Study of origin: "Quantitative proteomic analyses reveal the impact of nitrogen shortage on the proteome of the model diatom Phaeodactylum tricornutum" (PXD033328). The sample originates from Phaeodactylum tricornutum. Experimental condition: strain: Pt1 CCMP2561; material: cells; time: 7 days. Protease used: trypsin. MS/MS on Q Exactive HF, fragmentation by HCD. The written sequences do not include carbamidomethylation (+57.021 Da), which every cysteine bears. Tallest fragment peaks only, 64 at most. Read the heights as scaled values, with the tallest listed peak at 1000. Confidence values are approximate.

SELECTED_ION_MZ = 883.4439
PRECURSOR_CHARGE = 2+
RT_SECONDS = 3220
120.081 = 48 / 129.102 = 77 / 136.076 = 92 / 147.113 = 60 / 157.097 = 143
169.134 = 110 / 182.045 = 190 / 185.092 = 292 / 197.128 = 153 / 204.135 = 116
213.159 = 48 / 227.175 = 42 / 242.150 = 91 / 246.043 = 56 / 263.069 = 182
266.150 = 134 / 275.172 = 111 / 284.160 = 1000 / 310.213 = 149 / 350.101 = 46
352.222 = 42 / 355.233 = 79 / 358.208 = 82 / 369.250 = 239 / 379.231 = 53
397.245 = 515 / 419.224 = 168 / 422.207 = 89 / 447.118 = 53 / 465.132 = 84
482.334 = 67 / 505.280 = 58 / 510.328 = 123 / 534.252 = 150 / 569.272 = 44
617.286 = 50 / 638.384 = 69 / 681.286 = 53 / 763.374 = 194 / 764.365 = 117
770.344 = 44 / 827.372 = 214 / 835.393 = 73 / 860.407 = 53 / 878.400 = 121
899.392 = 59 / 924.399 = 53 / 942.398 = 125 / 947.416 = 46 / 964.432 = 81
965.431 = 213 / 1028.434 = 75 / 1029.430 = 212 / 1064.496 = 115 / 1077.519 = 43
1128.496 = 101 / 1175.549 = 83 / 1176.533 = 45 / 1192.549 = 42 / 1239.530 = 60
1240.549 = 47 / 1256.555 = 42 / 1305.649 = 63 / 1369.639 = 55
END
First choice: SPVIIQVSN(deam)GGGSFM(ox)AGK - almost certain
Formula: C76H124N20O26S | Theoretical neutral mass: 1764.8716 Da | Mass error: +0.9 ppm | Matched intensity: 74% | Source protein: fructose-bisphosphate aldolase (Fba3, B7G4R3) | Protein positions: 55-72 | Neutral mass: 1764.873 Da | Residues whose order the peaks leave open: S1-P2, G11-S13
Ions assigned:
- 147.113: y1
- 204.135: y2
- 275.172: y3
- 422.207: y4
- 569.272: y5
- 770.344: y8
- 827.372: y9
- 942.398: y10
- 1029.430: y11
- 1128.496: y12
- 1256.555: y13
- 1369.639: y14
- 185.092: b2
- 284.160: b3
- 397.245: b4
- 510.328: b5
- 638.384: b6
- 129.102: y1-H2O
- 358.208: y4-CH4SO
- 505.280: y5-CH4SO
- 763.374: y9-CH4SO
- 878.400: y10-CH4SO
- 965.431: y11-CH4SO
- 1064.496: y12-CH4SO
- 1239.530: y13-NH3
- 1305.649: y14-CH4SO
- 266.150: b3-H2O
- 379.231: b4-H2O
- 157.097: a2
- 369.250: a4
- 482.334: a5
- 169.134: internal-PV-CO
- 197.128: internal-PV
- 213.159: internal-VI
- 227.175: internal-II
- 242.150: internal-IQ
- 310.213: internal-PVI
- 355.233: internal-IIQ
- 120.081: imm. F